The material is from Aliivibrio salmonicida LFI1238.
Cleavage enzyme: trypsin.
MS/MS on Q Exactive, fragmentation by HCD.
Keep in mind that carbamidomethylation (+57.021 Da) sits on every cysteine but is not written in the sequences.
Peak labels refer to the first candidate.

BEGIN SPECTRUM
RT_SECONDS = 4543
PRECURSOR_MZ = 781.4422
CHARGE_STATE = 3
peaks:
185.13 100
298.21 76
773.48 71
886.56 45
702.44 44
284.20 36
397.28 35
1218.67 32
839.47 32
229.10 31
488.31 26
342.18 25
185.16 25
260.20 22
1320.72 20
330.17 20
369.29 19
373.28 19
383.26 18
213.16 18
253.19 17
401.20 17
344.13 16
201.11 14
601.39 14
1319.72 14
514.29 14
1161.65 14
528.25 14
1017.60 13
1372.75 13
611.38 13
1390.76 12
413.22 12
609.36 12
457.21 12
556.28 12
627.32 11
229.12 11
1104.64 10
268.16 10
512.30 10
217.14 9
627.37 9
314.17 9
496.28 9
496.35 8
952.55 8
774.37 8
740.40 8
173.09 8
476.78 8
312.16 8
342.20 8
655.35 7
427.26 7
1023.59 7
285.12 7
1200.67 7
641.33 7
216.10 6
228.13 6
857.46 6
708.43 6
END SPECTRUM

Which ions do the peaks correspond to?
260.20 = y2, 373.28 = y3, 488.31 = y4, 601.39 = y5, 702.44 = y6, 773.48 = y7, 886.56 = y8, 1017.60 = y9, 1104.64 = y10, 1161.65 = y11, 1218.67 = y12, 1319.72 = y13, 1390.76 = y14, 185.13 = b2, 298.21 = b3, 397.28 = b4, 496.35 = b5, 611.38 = b6, 708.43 = b7, 839.47 = b8, 952.55 = b9, 1023.59 = b10, 1200.67 = y12-H2O, 1372.75 = y14-H2O, 857.46 = y17-H2O^2, 369.29 = a4, 173.09 = int(AT), 185.16 = int(LV-CO), 201.11 = int(PM-CO), 213.16 = int(LV), 216.10 = int(TGG), 229.10 = int(PM), 229.12 = int(LD), 284.20 = int(ALV), 312.16 = int(VDP), 314.17 = int(VVD), 330.17 = int(TLD), 342.18 = int(PML), 342.20 = int(LDL), 344.13 = int(DPM), 383.26 = int(ALVV), 401.20 = int(ATLD), 413.22 = int(PMLA), 427.26 = int(LVVD), 457.21 = int(DPML), 1320.72 = y13 isotope

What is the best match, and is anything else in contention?
IALVVDPMLATGGSMIATLDLLK, 99%

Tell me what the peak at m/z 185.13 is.
m/z 185.13 is labelled b2, which refers to the first 2 residues (IA), charge 1+.